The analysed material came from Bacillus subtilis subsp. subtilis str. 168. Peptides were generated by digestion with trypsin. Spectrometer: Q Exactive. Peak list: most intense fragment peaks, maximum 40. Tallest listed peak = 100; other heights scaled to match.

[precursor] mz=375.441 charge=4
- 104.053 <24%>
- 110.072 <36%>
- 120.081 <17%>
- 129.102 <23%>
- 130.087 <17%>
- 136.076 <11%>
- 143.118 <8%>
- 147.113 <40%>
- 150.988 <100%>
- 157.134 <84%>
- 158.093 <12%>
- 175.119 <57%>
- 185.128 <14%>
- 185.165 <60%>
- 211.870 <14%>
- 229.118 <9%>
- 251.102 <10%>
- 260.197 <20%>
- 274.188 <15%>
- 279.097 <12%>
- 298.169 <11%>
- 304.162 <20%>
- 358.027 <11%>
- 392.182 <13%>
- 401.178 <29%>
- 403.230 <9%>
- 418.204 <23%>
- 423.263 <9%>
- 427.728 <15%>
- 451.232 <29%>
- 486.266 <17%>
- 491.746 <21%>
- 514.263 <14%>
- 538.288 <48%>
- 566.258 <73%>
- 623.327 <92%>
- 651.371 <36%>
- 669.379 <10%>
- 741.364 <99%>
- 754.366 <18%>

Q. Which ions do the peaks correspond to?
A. y1 (175.119), y2 (304.162), y3 (418.204), b4 (486.266), b5 (623.327), b6 (754.366), b8^2 (491.746), y1-NH3 (158.093), y3-NH3 (401.178), immonium M (104.053), immonium H (110.072)

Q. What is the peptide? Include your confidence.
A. DRTIHMIDVNER
Estimated probability: 99%
Lower-ranked matches: none

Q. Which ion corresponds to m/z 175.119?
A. Ion y1 is the peak at m/z 175.119: the last residue (R), charge 1+.

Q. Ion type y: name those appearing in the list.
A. y1, y2 and y3.

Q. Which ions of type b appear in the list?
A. b4, b5, b6 and b8.